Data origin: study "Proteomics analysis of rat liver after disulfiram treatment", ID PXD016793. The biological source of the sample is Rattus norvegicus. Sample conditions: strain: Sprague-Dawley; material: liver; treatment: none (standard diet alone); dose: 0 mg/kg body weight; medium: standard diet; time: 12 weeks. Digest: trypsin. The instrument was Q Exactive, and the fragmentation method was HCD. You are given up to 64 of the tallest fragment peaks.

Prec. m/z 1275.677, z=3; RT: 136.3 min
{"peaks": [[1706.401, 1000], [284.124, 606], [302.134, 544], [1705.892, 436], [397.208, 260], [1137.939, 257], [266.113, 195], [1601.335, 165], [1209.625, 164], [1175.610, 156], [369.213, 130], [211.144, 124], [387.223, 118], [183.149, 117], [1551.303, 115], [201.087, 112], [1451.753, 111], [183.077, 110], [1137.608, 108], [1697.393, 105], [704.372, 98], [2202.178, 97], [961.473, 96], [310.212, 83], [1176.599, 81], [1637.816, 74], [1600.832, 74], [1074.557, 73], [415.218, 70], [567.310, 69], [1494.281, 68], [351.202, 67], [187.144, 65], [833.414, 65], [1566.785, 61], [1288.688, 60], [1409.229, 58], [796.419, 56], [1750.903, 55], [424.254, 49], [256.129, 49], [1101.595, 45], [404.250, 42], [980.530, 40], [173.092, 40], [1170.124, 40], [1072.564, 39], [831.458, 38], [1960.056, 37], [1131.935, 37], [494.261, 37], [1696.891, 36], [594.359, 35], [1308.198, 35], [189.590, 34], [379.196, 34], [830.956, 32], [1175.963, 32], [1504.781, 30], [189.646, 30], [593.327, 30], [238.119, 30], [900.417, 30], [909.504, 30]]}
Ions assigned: 404.250 [y4], 567.310 [y5 +Y], 704.372 [y6 +H], 833.414 [y7 +E], 961.473 [y8 +Q], 1074.557 [y9 +L], 1175.610 [y10 +T], 1288.688 [y11 +L], 1451.753 [y12 +Y], 1566.785 [y13 +D], 1637.816 [y14 +A], 1750.903 [y15 +L], 2202.178 [y19], 1101.595 [y19++], 1170.124 [y20++ +H], 1308.198 [y22++ +LY], 1409.229 [y24++ +SD], 1494.281 [y26++ +GL], 1551.303 [y27++ +N], 1600.832 [y28++ +V], 1705.892 [y30++ +PI], 201.087 [b2 +EA], 302.134 [b3 +T], 415.218 [b4 +I], 387.223 [y4-NH3], 1696.891 [y30-H2O++], 1697.393 [y30-NH3++], 183.077 [b2-H2O], 284.124 [b3-H2O], 397.208 [b4-H2O], 494.261 [b5-H2O], 173.092 [a2], 183.149 [internal-IP-CO], 211.144 [internal-IP], 310.212 [internal-PIV], 424.254 [internal-PIVN], 594.359 [internal-PIVNGL], 1601.335 [y28++ isotope], 1706.401 [y30++ isotope]
Possible sequences:
1. EATIPIVNGLSDLYHPIQILADYLTLQEHYGSLK - secure, 99%
Modified residues: none
Explained intensity: 77%
Backbone bonds with an ion: 22 of 33
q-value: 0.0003
Protein match: Ornithine transcarbamylase, mitochondrial (Otc, P00481)
Neutral mass: 3824.009 Da